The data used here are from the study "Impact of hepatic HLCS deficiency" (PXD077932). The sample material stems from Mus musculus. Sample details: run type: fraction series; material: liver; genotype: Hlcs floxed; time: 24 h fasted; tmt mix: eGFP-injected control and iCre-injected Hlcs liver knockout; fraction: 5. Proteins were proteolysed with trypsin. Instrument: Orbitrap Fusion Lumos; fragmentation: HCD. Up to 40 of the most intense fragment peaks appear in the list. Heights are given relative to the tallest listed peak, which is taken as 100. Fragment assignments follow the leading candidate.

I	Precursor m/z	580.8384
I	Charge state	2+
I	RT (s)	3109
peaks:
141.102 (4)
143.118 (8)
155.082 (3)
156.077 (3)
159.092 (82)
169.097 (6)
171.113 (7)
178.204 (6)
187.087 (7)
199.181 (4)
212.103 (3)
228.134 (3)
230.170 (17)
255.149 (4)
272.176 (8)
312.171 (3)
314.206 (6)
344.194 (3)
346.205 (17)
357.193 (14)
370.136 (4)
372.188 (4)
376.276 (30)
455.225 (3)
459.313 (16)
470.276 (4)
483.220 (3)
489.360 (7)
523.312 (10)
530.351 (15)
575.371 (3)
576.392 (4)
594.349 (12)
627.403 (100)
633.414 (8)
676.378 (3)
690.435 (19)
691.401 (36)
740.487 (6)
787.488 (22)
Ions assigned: y4-CH4SO 627.403, imm(W) 159.092, y4 691.401, y1 376.276, tag ion 230.170, y4 2+ 346.205, y2-CH4SO 459.313, y3-CH4SO 530.351, b3 357.193, y3 594.349, y2 523.312, a2 143.118, b2 171.113, y5-CH4SO 740.487, int. PA 169.097, y4-CH4SO 2+ 314.206, int. PA-CO 141.102, b4 470.276
Proposed peptide: AVWLPAM(+15.99)K(+229.16), probability 99%
Modified residues: oxidation on M7 and a TMT 6/10/11-plex tag on K8
Monoisotopic mass: 1159.6626 Da
Explained intensity: 75%
Backbone bonds with an ion: 6 of 7
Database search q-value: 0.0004